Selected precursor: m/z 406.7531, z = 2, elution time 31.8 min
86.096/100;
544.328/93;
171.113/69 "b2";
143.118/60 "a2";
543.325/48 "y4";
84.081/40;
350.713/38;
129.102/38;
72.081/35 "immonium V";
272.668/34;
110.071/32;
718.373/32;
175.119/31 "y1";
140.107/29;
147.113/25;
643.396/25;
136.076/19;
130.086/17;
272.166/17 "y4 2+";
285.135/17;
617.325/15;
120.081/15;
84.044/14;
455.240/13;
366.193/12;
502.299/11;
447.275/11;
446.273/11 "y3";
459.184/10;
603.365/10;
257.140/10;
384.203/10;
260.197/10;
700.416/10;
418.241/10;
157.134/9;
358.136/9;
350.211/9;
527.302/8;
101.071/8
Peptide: AVVPSK[Propionyl]R (strong)
Molecular formula: C36H65N11O10 | Theoretical neutral mass: 811.4916 Da | Share of listed intensity explained: 27% | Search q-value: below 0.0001 | Observed mass: 811.492 Da

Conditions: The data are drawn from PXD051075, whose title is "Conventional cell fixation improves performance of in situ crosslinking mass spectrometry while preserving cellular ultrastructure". The study covers Escherichia coli and Homo sapiens. Sample details: strain: A549; material: cells; treatment: no fixation; dose: 1 mM labeling reagent; time: 30 min labeling; medium: Ham's F-12K with 10% FBS. For digestion, trypsin was used. The instrument was Orbitrap Eclipse, and the fragmentation method was HCD.